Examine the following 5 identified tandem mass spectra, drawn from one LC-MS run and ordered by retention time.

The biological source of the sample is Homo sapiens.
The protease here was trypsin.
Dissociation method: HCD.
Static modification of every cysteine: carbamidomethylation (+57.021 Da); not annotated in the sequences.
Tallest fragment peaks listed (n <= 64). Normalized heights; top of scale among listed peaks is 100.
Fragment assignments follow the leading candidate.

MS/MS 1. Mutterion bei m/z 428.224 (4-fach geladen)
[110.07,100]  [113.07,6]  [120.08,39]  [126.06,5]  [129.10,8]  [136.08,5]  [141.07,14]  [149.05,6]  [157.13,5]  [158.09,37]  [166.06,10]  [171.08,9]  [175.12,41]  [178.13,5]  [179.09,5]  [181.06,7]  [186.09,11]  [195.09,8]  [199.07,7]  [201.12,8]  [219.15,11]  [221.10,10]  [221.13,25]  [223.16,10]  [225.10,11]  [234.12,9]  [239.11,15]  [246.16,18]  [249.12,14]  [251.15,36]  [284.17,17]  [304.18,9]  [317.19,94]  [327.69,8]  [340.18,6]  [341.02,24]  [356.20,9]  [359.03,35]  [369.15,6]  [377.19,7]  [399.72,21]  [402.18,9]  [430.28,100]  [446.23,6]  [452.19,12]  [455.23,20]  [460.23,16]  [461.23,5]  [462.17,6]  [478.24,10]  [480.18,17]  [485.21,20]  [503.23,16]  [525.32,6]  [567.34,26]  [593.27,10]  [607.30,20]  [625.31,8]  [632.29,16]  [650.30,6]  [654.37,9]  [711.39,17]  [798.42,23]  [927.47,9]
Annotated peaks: immonium H = 110.07; immonium F = 120.08; a2 = 158.09; y1 = 175.12; b2 = 186.09; int HT-H2O = 221.10; int TF-CO = 221.13; int IH-CO = 223.16; int SH = 225.10; int HT = 239.11; y2 = 246.16; int TF = 249.12; int IH = 251.15; y5++ = 284.17; y3 = 317.19; y6++ = 327.69; y7++ = 356.20; int SGSH = 369.15; y8++ = 399.72; y4 = 430.28; y9-H2O++ = 455.23; y5 = 567.34; y6 = 654.37; y7 = 711.39; y8 = 798.42; y9 = 927.47
Call: NAIHTFVQ(deam)SGSHLAAR
Reliability: 0.95
Other contenders: none
Matched intensity: 65%

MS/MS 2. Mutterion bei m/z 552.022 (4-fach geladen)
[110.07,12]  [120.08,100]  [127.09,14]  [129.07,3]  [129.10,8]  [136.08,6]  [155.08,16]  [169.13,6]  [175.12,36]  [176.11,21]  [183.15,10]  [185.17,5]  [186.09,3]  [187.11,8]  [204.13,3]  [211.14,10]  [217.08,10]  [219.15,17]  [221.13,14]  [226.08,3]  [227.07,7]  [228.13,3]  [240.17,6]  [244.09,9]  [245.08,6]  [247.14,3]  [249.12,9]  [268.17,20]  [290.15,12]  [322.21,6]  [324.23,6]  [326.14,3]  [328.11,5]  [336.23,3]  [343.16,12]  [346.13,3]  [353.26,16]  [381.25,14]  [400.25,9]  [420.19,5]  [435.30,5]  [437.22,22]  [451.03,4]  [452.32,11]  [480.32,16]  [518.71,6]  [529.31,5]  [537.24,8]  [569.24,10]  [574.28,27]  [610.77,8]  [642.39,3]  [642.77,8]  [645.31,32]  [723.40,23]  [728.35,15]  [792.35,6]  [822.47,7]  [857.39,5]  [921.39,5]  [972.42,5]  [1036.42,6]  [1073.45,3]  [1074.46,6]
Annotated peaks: immonium H = 110.07; immonium F = 120.08; a2 = 127.09; b2 = 155.08; y1 = 175.12; int PL-CO = 183.15; int PL = 211.14; int TD = 217.08; int VF-CO = 219.15; int FT-CO = 221.13; int DE-H2O = 227.07; int VQ = 228.13; a3 = 240.17; int QD = 244.09; int DE = 245.08; int VF = 247.14; int FT = 249.12; b3 = 268.17; y2 = 290.15; int PLL = 324.23; int VQD = 343.16; a4 = 353.26; b4 = 381.25; y3-NH3 = 420.19; y3 = 437.22; a5 = 452.32; b5 = 480.32; y8++ = 518.71; y9-CH4SO++ = 537.24; y9++ = 569.24; y4 = 574.28; y10-CH4SO++ = 610.77; y10++ = 642.77; y5 = 645.31; b7 = 723.40; y6-CH4SO = 728.35; y6 = 792.35; b8 = 822.47; y7 = 921.39; y8-CH4SO = 972.42; y8 = 1036.42
Call: GPLLVQDVVFTDEM(ox)AHFDR
Reliability: 0.99
Other contenders: none
Matched intensity: 83%

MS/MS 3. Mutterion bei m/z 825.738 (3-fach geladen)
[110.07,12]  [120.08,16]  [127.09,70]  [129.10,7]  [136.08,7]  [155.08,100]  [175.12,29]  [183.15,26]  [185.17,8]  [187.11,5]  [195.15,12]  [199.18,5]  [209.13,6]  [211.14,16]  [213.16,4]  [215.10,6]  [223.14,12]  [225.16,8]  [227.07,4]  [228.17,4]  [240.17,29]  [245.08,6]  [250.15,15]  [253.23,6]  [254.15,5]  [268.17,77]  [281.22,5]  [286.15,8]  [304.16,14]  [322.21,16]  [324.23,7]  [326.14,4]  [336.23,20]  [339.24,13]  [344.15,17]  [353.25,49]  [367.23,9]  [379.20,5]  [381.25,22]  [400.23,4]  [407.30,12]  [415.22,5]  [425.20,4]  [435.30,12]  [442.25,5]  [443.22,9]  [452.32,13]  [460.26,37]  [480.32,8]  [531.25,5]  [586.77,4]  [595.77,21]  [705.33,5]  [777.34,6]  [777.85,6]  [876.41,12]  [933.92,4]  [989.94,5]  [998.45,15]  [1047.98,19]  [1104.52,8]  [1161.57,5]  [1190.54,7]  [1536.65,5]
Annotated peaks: immonium H = 110.07; immonium F = 120.08; a2 = 127.09; b2 = 155.08; y1 = 175.12; int PL-CO = 183.15; int LV-CO = 185.17; int DV-CO = 187.11; int PL = 211.14; int LV = 213.16; int DV = 215.10; a3 = 240.17; int Q(deam)D = 245.08; b3-H2O = 250.15; b3 = 268.17; y2-H2O = 286.15; y2 = 304.16; int PLL = 324.23; int VQ(deam)D = 344.15; a4 = 353.25; b4 = 381.25; y3-H2O = 442.25; a5 = 452.32; y3 = 460.26; b5 = 480.32; y8++ = 531.25; y9-H2O++ = 586.77; y9++ = 595.77; y5-NH3 = 705.33; y12++ = 777.34; y12++ isotope = 777.85; y14++ = 876.41; y15++ = 933.92; y16-NH3++ = 989.94; y16++ = 998.45; y17++ = 1047.98; y18++ = 1104.52; y9 = 1190.54; y12-NH3 = 1536.65
Call: GPLLVQ(deam)DVVFTDEMAHFDRER
Reliability: 0.99
Other contenders: none
Matched intensity: 78%

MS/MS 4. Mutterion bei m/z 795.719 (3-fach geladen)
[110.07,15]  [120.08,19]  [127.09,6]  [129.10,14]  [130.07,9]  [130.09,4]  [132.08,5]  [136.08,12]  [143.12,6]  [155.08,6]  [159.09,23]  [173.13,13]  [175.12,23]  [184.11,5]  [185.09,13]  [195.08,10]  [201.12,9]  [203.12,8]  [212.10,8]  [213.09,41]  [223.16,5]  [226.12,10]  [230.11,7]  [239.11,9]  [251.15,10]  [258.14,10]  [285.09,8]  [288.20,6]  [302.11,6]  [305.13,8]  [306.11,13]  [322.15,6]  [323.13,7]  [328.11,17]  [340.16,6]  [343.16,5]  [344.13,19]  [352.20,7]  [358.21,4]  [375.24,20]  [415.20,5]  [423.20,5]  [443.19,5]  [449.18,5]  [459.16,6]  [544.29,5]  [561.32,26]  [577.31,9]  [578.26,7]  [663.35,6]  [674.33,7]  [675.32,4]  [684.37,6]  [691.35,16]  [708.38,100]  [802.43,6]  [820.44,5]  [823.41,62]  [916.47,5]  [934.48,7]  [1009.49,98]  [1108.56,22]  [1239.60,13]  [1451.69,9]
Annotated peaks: immonium H = 110.07; immonium F = 120.08; immonium W = 159.09; int SL-CO = 173.13; y1 = 175.12; a2 = 184.11; int DP-CO = 185.09; b2-NH3 = 195.08; int SL = 201.12; b2 = 212.10; int DP = 213.09; int HL-CO = 223.16; int PQ = 226.12; int QT = 230.11; int TH = 239.11; int HL = 251.15; y2 = 288.20; int WD = 302.11; b3-H2O = 322.15; b3-NH3 = 323.13; int DPD = 328.11; b3 = 340.16; int PDM = 344.13; int THL = 352.20; y3-NH3 = 358.21; y3 = 375.24; b4-H2O = 423.20; int PDMV = 443.19; int DPDM = 459.16; y4-NH3 = 544.29; y4 = 561.32; int PQTHL = 577.31; a6 = 663.35; b6-NH3 = 674.33; b6 = 691.35; y5 = 708.38; b7-NH3 = 802.43; y6 = 823.41; b8-H2O = 916.47; b8 = 934.48; y7 = 1009.49; y8 = 1108.56; y9 = 1239.60; y11 = 1451.69
Call: NPQTHLKDPDMVWDFWSLR
Reliability: 0.99
Other contenders: none
Matched intensity: 83%

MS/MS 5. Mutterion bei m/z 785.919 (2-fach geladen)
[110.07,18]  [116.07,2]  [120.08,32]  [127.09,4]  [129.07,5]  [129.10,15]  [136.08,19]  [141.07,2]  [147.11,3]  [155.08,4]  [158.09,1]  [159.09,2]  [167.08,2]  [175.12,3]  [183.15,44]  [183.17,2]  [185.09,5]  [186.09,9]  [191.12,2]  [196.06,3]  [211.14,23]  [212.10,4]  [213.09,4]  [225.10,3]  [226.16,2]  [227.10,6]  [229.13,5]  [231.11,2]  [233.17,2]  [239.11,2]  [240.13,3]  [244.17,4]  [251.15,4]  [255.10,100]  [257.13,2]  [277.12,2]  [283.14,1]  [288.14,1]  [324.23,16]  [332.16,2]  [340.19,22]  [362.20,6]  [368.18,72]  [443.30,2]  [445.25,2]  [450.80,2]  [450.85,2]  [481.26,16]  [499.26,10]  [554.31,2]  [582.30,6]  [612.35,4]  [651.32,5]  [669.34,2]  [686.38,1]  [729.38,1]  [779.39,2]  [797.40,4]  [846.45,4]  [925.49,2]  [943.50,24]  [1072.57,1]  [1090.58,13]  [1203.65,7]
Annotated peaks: immonium H = 110.07; immonium F = 120.08; y1-H2O = 129.10; y1 = 147.11; int PS-H2O = 167.08; int PI-CO = 183.15; int PS = 185.09; int PI = 211.14; int HS = 225.10; a2 = 227.10; int IH = 251.15; b2 = 255.10; int PIL = 324.23; int FPS = 332.16; a3 = 340.19; y3 = 362.20; b3 = 368.18; int LFPS = 445.25; b4 = 481.26; y4 = 499.26; int PSFIH = 582.30; y5 = 612.35; int PSFIHS = 669.34; y7 = 846.45; y8-H2O = 925.49; y8 = 943.50; b9 = 1072.57; y9 = 1090.58; y10 = 1203.65
Call: (ac)-DPILFPSFIHSQK
Reliability: 0.99
Other contenders: none
Matched intensity: 80%